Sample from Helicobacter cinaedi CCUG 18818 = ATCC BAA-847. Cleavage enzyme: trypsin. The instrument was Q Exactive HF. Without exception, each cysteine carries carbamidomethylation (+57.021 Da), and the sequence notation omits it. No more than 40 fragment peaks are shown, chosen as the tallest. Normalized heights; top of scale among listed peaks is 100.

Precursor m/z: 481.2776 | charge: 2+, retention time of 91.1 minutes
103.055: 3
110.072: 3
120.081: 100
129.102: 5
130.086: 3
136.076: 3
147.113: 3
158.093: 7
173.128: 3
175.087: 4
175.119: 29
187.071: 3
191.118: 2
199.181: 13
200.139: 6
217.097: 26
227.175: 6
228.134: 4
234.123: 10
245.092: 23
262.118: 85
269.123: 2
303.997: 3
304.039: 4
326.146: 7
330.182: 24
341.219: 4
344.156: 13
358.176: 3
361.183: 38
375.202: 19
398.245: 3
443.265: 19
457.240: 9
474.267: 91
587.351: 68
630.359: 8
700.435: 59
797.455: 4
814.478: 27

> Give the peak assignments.
175.12 -> y1 +R; 361.18 -> y3 +GE; 474.27 -> y4 +I; 587.35 -> y5 +L; 700.44 -> y6 +L; 814.48 -> y7 +N; 262.12 -> b2 +FN; 375.20 -> b3 +L; 158.09 -> y1-NH3; 344.16 -> y3-NH3; 457.24 -> y4-NH3; 797.46 -> y7-NH3; 245.09 -> b2-NH3; 358.18 -> b3-NH3; 234.12 -> a2; 187.07 -> internal GE; 199.18 -> internal LL-CO; 200.14 -> internal NL-CO; 227.18 -> internal LL; 228.13 -> internal NL; 341.22 -> internal NLL; 120.08 -> imm F

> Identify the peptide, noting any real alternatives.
{"FNLLIGER": 0.99}

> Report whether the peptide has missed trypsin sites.
No missed cleavages.

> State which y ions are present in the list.
y1, y3, y4, y5, y6 and y7.